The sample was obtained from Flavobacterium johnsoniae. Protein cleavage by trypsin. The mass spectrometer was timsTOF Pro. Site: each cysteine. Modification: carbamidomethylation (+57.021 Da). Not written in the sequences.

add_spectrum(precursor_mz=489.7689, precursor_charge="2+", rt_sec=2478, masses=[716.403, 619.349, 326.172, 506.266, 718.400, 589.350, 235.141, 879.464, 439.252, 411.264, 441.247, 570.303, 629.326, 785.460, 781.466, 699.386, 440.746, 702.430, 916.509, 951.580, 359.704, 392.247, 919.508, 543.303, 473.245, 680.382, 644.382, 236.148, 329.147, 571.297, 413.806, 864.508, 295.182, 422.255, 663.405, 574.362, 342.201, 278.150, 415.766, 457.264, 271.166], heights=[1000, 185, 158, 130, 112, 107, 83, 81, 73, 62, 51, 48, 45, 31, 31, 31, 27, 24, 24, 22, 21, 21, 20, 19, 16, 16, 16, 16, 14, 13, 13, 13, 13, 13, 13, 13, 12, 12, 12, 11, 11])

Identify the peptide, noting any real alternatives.
VYPLDLMK
Match probability: 99%

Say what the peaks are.
a(2) = 235.141 | y(2) = 278.150 | int. PLD = 326.172 | int. LDL = 342.201 | int. PLDL = 439.252 | int. LDLM = 473.245 | y(4) = 506.266 | y(5) = 619.349 | y(6) = 716.403 | y(7) = 879.464

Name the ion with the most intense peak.
Peak m/z 716.403 -> y(6): the last 6 residues (PLDLMK), charge 1+.

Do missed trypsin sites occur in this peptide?
No missed cleavages.

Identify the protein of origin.
ADP-heptose--LPS heptosyltransferase RfaF (BKM63_06240, A0A1J7CS53), residues 188 to 195.

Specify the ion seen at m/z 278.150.
The identity of the m/z 278.150 peak is y(2): the last 2 residues (MK), charge 1+.